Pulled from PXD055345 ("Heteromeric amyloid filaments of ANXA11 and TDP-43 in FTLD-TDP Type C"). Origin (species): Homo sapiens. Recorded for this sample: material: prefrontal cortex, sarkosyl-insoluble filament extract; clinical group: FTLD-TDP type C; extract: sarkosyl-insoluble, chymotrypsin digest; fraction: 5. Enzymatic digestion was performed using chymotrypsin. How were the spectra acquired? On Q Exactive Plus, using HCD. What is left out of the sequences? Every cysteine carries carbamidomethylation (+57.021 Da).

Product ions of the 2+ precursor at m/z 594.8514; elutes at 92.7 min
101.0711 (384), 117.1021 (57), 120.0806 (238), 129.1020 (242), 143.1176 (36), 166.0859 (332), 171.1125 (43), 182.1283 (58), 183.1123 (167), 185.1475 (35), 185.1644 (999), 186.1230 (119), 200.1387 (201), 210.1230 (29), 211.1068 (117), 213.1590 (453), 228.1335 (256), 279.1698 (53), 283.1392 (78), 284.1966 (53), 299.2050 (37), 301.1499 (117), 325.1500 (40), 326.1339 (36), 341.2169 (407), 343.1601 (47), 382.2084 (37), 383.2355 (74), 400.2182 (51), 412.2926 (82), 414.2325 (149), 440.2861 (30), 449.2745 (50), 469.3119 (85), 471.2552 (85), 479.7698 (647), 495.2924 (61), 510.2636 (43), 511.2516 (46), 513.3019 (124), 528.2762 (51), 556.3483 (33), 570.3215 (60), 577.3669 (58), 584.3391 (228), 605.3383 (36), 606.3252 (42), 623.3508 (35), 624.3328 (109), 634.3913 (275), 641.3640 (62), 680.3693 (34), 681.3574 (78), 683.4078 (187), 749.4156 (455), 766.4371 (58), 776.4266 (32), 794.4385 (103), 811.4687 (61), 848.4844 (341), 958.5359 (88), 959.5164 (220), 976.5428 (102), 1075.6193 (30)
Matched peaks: y1 +F (166.0859), y2 +L (279.1698), y4 +IG (449.2745), y5 +K (577.3669), y6 +G (634.3913), y7 +D (749.4156), y8 +V (848.4844), y9 +Q (976.5428), y10 +V (1075.6193), b2 +IV (213.1590), b3 +Q (341.2169), b4 +V (440.2861), y9-H2O (958.5359), y9-NH3 (959.5164), y9-H2O^2 (479.7698), a2 (185.1644), a4 (412.2926), int IG-CO (143.1176), int IG (171.1125), int GK (186.1230), int VQ-CO (200.1387), int VQ (228.1335), int IGL (284.1966), int GKI (299.2050), int DGK (301.1499), int QVD (343.1601), int VDGK (400.2182), int DGKI (414.2325), imm(Q) (101.0711), imm(F) (120.0806)
Best match: IVQVDGKIGLF - 0.99
Mass error: -2.7 ppm
Share of listed intensity explained: 71%
Bond coverage: 9 of 10
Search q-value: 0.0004
Source protein: Mitochondrial carrier homolog 1 (MTCH1, Q9NZJ7)
Observed mass: 1187.688 Da